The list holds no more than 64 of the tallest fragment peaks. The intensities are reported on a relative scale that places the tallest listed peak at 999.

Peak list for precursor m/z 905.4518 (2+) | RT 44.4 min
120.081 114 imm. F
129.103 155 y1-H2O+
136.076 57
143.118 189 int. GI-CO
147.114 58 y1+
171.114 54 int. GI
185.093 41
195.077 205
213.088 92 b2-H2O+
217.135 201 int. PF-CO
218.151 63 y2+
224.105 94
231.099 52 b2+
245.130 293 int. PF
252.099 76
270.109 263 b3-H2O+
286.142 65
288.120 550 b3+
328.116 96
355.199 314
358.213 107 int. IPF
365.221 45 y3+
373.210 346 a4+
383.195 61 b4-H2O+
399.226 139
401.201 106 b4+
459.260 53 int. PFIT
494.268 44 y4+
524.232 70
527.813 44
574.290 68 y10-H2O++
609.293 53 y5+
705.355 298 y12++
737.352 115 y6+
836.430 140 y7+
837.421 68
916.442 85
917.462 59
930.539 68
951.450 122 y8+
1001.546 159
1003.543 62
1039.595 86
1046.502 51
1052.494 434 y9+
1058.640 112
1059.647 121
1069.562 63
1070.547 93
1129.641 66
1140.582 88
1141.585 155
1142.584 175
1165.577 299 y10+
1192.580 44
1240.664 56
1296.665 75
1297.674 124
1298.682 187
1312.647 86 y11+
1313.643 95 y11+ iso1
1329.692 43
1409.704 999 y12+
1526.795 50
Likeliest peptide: ETGIPFITDVQDEFAK (99%)
Molecular formula: C82H124N18O28
Error: +3.2 ppm
Explained intensity: 63%
Cleavages seen: 14 of 15
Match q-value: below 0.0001
Protein match: Glutamate synthase domain-containing protein (DVU_0671, Q72EA7)
Position in protein: 525-540
Species: Nitratidesulfovibrio vulgaris
Order taken from the database: E1-T2

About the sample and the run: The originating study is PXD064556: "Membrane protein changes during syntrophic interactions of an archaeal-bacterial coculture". Organisms in this study: Nitratidesulfovibrio vulgaris str. Hildenborough and Methanococcus maripaludis S2. Sample conditions: material: whole cells; medium: CCMA medium, anaerobic, 37 °C; time: stationary phase. The digestion used trypsin. Acquisition details: instrument Orbitrap Exploris 480, fragmentation HCD.